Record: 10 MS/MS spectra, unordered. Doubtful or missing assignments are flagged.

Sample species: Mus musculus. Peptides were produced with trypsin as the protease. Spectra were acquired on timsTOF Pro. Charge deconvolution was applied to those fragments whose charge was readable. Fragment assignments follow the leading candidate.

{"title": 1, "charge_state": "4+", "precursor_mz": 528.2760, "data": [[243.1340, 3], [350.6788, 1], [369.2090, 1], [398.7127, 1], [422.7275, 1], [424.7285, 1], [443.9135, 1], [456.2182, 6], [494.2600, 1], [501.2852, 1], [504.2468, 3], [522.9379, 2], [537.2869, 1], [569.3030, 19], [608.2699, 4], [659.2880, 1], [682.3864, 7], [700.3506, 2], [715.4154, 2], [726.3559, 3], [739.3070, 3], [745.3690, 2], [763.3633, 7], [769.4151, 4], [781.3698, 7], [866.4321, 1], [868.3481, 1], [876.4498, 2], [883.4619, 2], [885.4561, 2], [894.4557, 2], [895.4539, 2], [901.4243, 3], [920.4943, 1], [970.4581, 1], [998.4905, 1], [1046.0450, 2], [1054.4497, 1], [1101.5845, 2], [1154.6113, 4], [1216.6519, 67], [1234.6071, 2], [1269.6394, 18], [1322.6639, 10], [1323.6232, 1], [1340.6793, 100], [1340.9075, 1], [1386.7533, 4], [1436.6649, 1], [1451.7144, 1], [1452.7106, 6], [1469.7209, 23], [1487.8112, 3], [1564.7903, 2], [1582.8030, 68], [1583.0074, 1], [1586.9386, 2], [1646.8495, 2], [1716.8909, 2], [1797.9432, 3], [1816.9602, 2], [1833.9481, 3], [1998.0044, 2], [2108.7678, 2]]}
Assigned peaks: 369.2090 = PK[+72.0211]A internal; 424.7285 = y7 2+; 443.9135 = y11 3+; 504.2468 = b5-H2O; 763.3633 = b8-H2O; 781.3698 = b8; 876.4498 = b9-H2O; 894.4557 = b9; 1101.5845 = y9-H2O; 1216.6519 = y10; 1386.7533 = y12; 1487.8112 = y13; 1833.9481 = y17
Peptide call: IYTSGTTGLPK[+72.0211]AATINHHR
Probability: 40%
Precursor neutral mass: 2109.075 Da

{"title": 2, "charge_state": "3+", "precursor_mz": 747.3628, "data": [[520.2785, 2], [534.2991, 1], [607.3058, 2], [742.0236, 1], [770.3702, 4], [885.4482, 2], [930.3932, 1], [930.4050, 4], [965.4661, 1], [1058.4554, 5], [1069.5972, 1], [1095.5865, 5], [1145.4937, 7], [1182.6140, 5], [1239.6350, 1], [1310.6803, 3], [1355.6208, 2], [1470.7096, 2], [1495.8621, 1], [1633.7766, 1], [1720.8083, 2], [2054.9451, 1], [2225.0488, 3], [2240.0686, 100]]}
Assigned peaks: 520.2785 = y4; 607.3058 = y5; 770.3702 = y6; 885.4482 = b7; 930.4050 = y7; 965.4661 = b8-NH3; 1058.4554 = y9; 1095.5865 = b9; 1145.4937 = y10; 1182.6140 = b10; 1239.6350 = b11; 1310.6803 = b12; 1355.6208 = y12; 1470.7096 = b13; 1633.7766 = b14; 1720.8083 = b15; 2054.9451 = y17; 2240.0686 = p
Peptide call: GKPVEK[+86.0368]C[+57.0215]PLSGAC[+57.0215]YSPEFK
Probability: 60%
Not ruled out: GK[+86.0368]PVEKC[+57.0215]PLSGAC[+57.0215]YSPEFK (prob. 25%)
Precursor neutral mass: 2239.067 Da

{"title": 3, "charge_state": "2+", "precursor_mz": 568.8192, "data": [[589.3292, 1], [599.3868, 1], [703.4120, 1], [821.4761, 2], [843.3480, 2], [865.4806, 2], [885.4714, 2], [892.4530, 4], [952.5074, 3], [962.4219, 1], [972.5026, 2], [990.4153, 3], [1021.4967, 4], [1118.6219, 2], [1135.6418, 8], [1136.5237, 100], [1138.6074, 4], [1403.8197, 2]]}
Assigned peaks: 589.3292 = y4; 865.4806 = y6; 952.5074 = y7
Peptide call: LASYLDK[+72.0211]VR
Probability: 40%
Precursor neutral mass: 1135.624 Da

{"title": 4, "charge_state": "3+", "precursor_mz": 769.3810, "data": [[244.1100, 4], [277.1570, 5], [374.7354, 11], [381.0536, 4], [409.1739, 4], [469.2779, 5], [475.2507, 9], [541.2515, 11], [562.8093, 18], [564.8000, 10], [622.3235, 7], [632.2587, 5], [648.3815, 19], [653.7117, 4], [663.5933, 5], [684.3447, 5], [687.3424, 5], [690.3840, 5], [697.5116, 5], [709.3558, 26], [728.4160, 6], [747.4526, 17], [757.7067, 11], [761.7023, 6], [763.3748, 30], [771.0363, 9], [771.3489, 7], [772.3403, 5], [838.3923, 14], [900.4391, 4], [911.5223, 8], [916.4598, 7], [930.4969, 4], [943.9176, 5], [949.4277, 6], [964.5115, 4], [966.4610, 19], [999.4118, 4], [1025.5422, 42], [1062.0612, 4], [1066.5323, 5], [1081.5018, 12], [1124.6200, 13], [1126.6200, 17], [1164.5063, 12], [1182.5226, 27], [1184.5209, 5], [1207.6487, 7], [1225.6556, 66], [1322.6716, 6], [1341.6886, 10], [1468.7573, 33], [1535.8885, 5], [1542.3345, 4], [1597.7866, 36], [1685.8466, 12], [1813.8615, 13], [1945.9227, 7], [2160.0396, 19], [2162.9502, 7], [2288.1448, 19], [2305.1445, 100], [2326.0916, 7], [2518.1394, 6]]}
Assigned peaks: 475.2507 = y4; 541.2515 = y9 2+; 562.8093 = b11 2+; 622.3235 = y5; 648.3815 = b7; 709.3558 = y6; 747.4526 = b8; 763.3748 = p-H2O 3+; 771.3489 = y13-H2O 2+; 838.3923 = y7; 916.4598 = b17 2+; 949.4277 = y8-NH3; 966.4610 = y8; 1025.5422 = b10; 1124.6200 = b11; 1164.5063 = y10-H2O; 1182.5226 = y10; 1207.6487 = b12-H2O; 1225.6556 = b12; 1322.6716 = b13-H2O; 1468.7573 = b14; 1597.7866 = b15; 1813.8615 = b17-H2O; 1945.9227 = b18; 2160.0396 = b20
Peptide call: GAHGIIVVYDVTDQESFNN[+0.9840]VK
Probability: 50%
Not ruled out: GAHGIIVVYDVTDQESFN[+0.9840]NVK (prob. 50%)
Precursor neutral mass: 2305.121 Da

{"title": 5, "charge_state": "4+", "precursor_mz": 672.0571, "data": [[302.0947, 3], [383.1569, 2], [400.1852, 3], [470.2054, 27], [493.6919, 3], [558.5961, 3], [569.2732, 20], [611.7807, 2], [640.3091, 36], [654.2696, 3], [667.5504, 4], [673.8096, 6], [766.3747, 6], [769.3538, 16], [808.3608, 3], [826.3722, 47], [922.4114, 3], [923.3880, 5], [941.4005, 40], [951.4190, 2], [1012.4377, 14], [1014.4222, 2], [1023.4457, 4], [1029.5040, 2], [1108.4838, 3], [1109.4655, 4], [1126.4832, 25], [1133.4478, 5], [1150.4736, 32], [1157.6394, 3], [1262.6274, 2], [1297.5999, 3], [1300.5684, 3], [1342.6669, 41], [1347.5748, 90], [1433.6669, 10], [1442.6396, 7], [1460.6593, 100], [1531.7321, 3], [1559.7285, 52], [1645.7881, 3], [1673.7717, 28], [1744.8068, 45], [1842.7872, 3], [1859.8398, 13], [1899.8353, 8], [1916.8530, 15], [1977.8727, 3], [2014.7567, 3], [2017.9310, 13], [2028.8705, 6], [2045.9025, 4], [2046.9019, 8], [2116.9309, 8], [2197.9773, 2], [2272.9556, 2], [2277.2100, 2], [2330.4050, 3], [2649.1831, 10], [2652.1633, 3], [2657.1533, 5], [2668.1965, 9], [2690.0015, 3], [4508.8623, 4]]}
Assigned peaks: nothing assigned
Peptide call: no confident match
Precursor neutral mass: 2684.199 Da

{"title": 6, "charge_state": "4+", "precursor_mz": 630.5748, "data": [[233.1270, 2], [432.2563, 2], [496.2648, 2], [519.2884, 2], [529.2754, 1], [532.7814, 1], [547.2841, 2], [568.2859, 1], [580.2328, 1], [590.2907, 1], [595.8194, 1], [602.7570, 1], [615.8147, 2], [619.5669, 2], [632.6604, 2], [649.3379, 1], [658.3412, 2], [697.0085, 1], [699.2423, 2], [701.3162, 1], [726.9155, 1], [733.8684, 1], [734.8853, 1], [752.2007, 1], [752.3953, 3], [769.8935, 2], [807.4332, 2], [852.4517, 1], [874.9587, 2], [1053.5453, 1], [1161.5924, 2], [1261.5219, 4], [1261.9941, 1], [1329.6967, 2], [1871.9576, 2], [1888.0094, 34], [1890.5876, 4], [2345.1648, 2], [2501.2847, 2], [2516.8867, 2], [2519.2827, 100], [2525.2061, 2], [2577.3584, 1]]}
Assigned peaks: 432.2563 = y4; 519.2884 = b4-NH3; 529.2754 = y5-H2O; 547.2841 = y5; 615.8147 = y12 2+; 658.3412 = b18 3+; 752.3953 = b6; 1053.5453 = b9; 1329.6967 = y13; 2345.1648 = b22; 2519.2827 = p
Peptide call: HIK[+86.0368]ATDVMAHVAGFTVAHDVSAR
Probability: 35%
Precursor neutral mass: 2518.270 Da

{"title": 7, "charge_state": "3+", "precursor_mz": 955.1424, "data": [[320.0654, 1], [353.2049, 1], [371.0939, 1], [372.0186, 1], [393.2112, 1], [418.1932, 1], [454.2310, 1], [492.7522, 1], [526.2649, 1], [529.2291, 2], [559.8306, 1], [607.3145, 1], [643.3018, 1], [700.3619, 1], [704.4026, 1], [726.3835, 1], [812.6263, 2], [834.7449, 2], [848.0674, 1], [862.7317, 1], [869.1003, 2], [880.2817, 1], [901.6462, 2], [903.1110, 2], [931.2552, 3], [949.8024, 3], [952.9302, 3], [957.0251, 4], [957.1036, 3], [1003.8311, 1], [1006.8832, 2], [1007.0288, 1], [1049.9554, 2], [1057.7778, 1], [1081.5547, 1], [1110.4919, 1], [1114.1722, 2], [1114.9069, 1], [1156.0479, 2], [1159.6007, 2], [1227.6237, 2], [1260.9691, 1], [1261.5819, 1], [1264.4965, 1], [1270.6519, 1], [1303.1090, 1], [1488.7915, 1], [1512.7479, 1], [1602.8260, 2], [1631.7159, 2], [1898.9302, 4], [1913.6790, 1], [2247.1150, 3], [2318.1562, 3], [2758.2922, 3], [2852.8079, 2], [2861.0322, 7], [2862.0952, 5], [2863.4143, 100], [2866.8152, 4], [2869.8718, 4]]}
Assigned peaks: 418.1932 = b5; 529.2291 = b6-NH3; 700.3619 = y5-H2O; 1007.0288 = y16 2+; 1159.6007 = y19 2+; 2247.1150 = y18; 2318.1562 = y19; 2863.4143 = p
Peptide call: GTTGTQASFLQLFEGDHQKVEQLDK[+86.0368]
Probability: 20%
Not ruled out: GTTGTQASFLQLFEGDHQK[+86.0368]VEQLDK (prob. 15%)
Precursor neutral mass: 2862.405 Da

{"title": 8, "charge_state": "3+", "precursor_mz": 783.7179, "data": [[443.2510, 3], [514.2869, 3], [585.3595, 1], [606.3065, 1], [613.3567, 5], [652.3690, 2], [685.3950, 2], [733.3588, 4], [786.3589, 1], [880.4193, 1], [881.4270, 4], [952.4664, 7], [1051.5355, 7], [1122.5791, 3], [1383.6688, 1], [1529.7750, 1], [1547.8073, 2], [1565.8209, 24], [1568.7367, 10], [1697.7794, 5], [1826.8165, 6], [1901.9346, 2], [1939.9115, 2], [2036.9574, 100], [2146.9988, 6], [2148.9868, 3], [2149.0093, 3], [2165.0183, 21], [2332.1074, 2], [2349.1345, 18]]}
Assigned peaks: 443.2510 = EK[+86.0368]V internal; 514.2869 = EK[+86.0368]VA internal; 652.3690 = b6; 1568.7367 = y14; 1697.7794 = y15; 1826.8165 = y16; 1939.9115 = y17; 2036.9574 = y18; 2146.9988 = y19-H2O; 2165.0183 = y19; 2349.1345 = p
Peptide call: ALQPLEEGEGEEK[+86.0368]VAHQAGDR
Probability: 35%
Precursor neutral mass: 2348.132 Da

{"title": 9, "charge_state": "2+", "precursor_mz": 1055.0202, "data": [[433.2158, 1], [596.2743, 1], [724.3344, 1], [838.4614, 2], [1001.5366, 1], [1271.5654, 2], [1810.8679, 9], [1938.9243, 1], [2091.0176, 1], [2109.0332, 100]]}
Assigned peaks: 433.2158 = y5; 596.2743 = y6; 724.3344 = y7; 838.4614 = b7; 1001.5366 = b8; 1271.5654 = y11; 1810.8679 = y15; 1938.9243 = y16; 2109.0332 = p
Peptide call: VAQPK[+86.0368]EVYQQQQYGSGGR
Probability: 35%
Precursor neutral mass: 2108.026 Da

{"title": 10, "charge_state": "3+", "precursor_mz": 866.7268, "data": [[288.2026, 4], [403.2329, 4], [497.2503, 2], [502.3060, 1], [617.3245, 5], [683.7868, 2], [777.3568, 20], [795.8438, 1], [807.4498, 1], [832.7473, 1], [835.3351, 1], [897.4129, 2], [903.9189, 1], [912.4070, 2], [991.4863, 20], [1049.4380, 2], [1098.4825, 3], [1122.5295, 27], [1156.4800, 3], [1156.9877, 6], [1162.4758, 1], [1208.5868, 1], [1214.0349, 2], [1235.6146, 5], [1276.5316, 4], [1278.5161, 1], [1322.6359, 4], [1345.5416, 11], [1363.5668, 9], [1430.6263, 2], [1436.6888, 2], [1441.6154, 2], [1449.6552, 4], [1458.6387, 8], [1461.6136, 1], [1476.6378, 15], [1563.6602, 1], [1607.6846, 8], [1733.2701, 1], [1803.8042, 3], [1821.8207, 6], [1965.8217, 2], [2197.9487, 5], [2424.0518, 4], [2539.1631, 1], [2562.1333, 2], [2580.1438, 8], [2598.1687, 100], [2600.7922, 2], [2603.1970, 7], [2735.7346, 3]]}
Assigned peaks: 288.2026 = y2; 403.2329 = y3; 502.3060 = y4; 617.3245 = y5; 777.3568 = y6; 795.8438 = b14-NH3 2+; 991.4863 = y7; 1098.4825 = b18 2+; 1122.5295 = y8; 1162.4758 = b10; 1235.6146 = y9; 1276.5316 = b11; 1322.6359 = y10; 1345.5416 = b12-H2O; 1363.5668 = b12; 1436.6888 = y11; 1458.6387 = b13-H2O; 1476.6378 = b13; 1607.6846 = b14; 1803.8042 = b15-H2O; 1821.8207 = b15; 2424.0518 = b20; 2598.1687 = p
Peptide call: ESC[+57.0215]GIHETTFNSIMK[+86.0368]C[+57.0215]DVDIR
Probability: 90%
Modifications: carbamidomethylation on C3, hydroxyisobutyrylation on K15 and carbamidomethylation on C16
Molecular formula: C107H172N30O39S3
Precursor neutral mass: 2597.159 Da